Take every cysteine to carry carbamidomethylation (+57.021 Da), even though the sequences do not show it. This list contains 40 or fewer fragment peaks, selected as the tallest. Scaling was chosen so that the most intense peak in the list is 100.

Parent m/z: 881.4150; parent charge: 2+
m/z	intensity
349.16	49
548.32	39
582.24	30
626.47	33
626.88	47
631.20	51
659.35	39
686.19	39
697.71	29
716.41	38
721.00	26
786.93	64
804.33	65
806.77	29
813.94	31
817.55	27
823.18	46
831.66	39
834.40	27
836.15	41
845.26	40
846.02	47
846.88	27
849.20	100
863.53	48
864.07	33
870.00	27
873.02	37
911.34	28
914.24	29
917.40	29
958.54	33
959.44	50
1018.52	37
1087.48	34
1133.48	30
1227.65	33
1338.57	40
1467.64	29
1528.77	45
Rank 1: VPVEGM(+15.99)DTLQQQADSK
Conf.: 99%
Competing matches: -
PTMs: oxidation on M6
Molecular formula: C72H120N20O29S
Monoisotopic mass: 1760.8251 Da
Precursor error: -5.5 ppm
Bonds covered: 7 of 15
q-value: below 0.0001
Species: Prymnesium parvum
Observed mass: 1760.815 Da
Order not shown by the fragments: V1-M6, Q12-A13, S15-K16
Ion assignments:
* 349.16 = y3
* 548.32 = y5
* 804.33 = y7
* 845.26 = b8
* 917.40 = y8
* 958.54 = b9
* 1018.52 = y9
* 1133.48 = y10
* 1528.77 = b14

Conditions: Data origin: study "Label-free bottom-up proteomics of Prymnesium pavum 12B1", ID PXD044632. This one is from Prymnesium parvum. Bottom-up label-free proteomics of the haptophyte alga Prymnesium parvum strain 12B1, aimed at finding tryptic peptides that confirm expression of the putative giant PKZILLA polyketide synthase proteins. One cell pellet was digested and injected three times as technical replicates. Sample details: strain: 12B1; material: lyophilized cell pellet; extract: tryptic peptides (urea/SDS lysate). Protease used: trypsin. For these measurements the instrument was Orbitrap Fusion and fragmentation was done by CID. Expect fragment mass errors of up to 0.5 m/z.